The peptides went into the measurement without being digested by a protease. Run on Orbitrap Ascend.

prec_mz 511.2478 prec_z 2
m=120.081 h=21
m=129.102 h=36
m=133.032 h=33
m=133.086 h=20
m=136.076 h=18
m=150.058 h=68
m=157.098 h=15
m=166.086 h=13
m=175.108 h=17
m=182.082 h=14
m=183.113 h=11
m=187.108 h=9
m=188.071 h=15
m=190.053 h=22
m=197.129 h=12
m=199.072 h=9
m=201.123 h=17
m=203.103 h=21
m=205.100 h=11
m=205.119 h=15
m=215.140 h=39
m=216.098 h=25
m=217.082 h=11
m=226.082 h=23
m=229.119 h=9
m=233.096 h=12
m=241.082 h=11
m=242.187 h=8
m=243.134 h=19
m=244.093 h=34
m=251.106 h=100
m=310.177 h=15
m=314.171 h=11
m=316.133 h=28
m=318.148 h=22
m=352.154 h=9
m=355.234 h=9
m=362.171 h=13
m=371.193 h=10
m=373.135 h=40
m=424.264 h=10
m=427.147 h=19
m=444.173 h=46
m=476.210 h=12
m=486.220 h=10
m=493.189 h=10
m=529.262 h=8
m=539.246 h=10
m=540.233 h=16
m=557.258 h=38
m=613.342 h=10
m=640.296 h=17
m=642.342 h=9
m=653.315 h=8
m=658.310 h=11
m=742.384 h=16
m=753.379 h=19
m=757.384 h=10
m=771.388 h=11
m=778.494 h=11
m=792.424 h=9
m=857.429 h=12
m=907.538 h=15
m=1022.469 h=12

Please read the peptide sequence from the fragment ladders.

The uncharged mass of the precursor at m/z 511.2478 (2+) is 1020.481 Da.

y ions read from the C-terminal end; the starting point is water plus a proton (19.018):
y1 150.058: +131.040 = M
y2 251.106: +101.048 = T
y3 352.154: +101.048 = T
Beyond the last y ion, up to the whole peptide (MH+): 669.33 = a gap (residues unknown)

b series, read from the N-terminus, starting from a proton (1.007):
b2 244.093: +243.086 = a gap consistent with D + Q, or E + N, or G + W
b3 373.135: +129.042 = E
b4 444.173: +71.038 = A
b5 557.258: +113.085 = L/I
b7 771.388: +214.130 = a gap consistent with L/I + T
(MH+ - H2O) less the final b ion: 232.09 = a gap consistent with M + T

Joining the ladders at b 557.258 and y 352.154: 113.08 = L/I

That gives [gap 243.086]EALLTTM; these steps do not settle the rest. L is written for L/I.

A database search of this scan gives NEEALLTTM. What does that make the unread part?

243.086 = NE (calculated 243.086)
Whole peptide: calculated 1020.480 Da, measured 1020.481.

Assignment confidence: confident
Labelled peaks:
* 150.058 = y1
* 175.108 = internal-TT-CO
* 197.129 = internal-LT-H2O
* 203.103 = internal-TT
* 215.140 = internal-LT
* 216.098 = a2
* 226.082 = b2-H2O
* 233.096 = y2-H2O
* 244.093 = b2
* 251.106 = y2
* 314.171 = internal-EAL
* 352.154 = y3
* 373.135 = b3
* 427.147 = b4-NH3
* 444.173 = b4
* 529.262 = a5
* 539.246 = b5-H2O
* 540.233 = b5-NH3
* 557.258 = b5
* 653.315 = b6-NH3
* 753.379 = b7-H2O
* 771.388 = b7